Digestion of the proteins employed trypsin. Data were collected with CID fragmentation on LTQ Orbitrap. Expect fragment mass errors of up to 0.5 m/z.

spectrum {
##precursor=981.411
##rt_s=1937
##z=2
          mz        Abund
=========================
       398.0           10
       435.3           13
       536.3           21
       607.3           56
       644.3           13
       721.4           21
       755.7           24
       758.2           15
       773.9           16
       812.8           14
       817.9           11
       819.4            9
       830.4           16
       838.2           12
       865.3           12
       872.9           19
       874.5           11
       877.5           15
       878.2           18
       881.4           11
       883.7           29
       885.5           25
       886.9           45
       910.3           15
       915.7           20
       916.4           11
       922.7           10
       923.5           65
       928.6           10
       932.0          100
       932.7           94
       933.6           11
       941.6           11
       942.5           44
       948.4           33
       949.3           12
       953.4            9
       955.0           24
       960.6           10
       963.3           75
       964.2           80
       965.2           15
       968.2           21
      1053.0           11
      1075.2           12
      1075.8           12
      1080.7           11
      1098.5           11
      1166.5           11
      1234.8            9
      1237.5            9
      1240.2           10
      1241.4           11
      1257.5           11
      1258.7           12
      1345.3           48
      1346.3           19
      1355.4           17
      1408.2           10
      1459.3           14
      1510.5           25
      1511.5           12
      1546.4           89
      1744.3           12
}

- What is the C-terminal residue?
  Lysine, i.e. K.

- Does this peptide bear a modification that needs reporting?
  Yep: carbamidomethylation on C9 and phosphorylation on S10.

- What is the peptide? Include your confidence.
  SSGAISNSC[Carbamidomethyl]S[Phospho]PLNATSGSGK
How sure: secure

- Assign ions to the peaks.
  y5 (435.3); y6 (536.3); y7 (607.3); y8 (721.4); y15(2+) (773.9); y16(2+) (830.4); p-H3PO4(2+) (932.0); y11 (1098.5); b12 (1241.4); b13-H3PO4 (1257.5); y12 (1258.7); y13 (1345.3); y13 iso1 (1346.3); b13 (1355.4); b15-NH3 (1510.5); b15-NH3 iso1 (1511.5); y15 (1546.4)

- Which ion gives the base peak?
  That's p-H3PO4(2+) at m/z 932.0, in other words the whole peptide after loss of phosphoric acid.

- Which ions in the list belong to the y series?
  y5, y6, y7, y8, y11, y12, y13, y15 and y16.